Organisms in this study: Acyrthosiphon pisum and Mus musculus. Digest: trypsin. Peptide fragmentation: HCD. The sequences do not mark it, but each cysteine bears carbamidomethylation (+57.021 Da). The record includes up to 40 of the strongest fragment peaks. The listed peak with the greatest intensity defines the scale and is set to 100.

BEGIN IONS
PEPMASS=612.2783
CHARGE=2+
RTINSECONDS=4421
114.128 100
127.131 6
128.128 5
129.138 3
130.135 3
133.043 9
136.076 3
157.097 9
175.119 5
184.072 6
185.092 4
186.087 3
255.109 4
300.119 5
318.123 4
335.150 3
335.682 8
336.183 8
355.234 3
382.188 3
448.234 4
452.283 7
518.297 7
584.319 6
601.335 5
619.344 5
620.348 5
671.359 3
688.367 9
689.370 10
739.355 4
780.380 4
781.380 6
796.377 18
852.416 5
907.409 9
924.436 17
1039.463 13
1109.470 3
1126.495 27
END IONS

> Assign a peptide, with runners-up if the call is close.
PSDQGQYLCR (confident)

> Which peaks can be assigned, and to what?
175.119 -> y1, 335.150 -> y2, 448.234 -> y3, 739.355 -> y5, 796.377 -> y6, 924.436 -> y7, 1039.463 -> y8, 1126.495 -> y9, 185.092 -> b2, 300.119 -> b3, 318.123 -> y2-NH3, 907.409 -> y7-NH3, 1109.470 -> y9-NH3, 157.097 -> a2, 133.043 -> Imm-C(cam), 136.076 -> Imm-Y